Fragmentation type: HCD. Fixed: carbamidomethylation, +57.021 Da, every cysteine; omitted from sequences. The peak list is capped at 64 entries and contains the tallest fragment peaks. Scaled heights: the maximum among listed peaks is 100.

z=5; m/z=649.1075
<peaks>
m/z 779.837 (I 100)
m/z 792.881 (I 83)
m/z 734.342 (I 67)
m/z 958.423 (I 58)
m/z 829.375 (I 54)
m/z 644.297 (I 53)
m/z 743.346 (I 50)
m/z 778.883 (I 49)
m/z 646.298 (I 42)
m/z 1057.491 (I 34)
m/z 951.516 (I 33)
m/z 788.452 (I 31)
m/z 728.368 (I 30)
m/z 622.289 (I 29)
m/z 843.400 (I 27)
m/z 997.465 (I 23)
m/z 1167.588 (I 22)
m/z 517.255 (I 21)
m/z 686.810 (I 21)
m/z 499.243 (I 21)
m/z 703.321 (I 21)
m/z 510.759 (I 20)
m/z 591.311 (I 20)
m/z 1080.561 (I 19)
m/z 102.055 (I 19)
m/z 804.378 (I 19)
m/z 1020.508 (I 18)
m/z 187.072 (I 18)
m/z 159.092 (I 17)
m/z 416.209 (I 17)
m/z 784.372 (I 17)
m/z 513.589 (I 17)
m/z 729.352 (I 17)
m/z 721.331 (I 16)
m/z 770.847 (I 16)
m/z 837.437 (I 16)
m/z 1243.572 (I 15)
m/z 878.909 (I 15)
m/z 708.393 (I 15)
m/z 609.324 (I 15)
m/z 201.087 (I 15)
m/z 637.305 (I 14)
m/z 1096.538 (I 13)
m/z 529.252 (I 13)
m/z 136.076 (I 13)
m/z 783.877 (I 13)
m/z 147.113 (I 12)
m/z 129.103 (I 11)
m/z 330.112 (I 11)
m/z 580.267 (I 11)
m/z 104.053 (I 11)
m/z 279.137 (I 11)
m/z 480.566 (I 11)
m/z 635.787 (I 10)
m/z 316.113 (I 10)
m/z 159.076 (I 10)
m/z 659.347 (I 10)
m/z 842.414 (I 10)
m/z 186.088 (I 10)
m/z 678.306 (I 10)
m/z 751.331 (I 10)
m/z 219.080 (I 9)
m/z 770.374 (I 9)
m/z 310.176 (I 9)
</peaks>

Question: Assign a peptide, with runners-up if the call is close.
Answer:
1. RCVTEGQGDRQPTVVGEEWVDDHSRETV 0.99

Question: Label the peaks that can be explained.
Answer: 779.84 is y13^2+, 792.88 is b14^2+, 734.34 is b13-H2O^2+, 958.42 is y8, 829.38 is y14^2+, 644.30 is b11^2+, 743.35 is b13^2+, 646.30 is b5, 1057.49 is y9, 728.37 is y6, 622.29 is y10^2+, 843.40 is y7, 517.26 is b4, 686.81 is y11^2+, 499.24 is b4-H2O, 703.32 is b6, 591.31 is y5, 102.06 is imm(E), 804.38 is y21^3+, 187.07 is internal EG, 159.09 is imm(W), 416.21 is b3, 784.37 is b14-NH3^2+, 1243.57 is y10, 878.91 is y15^2+, 529.25 is y9^2+, 783.88 is b14-H2O^2+, 580.27 is b10^2+, 635.79 is b11-NH3^2+, 316.11 is internal GEE, 159.08 is internal EG-CO, 842.41 is b15^2+, 186.09 is internal GQ, 751.33 is y12^2+

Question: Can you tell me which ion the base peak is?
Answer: That's y13^2+ at m/z 779.837, in other words the last 13 residues (GEEWVDDHSRETV), charge 2+.

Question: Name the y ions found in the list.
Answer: y5, y6, y7, y8, y9, y10, y11, y12, y13, y14, y15 and y21.

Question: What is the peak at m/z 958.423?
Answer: m/z: 958.423 | Ion: y8 | Description: the last 8 residues (DDHSRETV), charge 1+

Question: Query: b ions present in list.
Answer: b3, b4, b5, b6, b10, b11, b13, b14 and b15.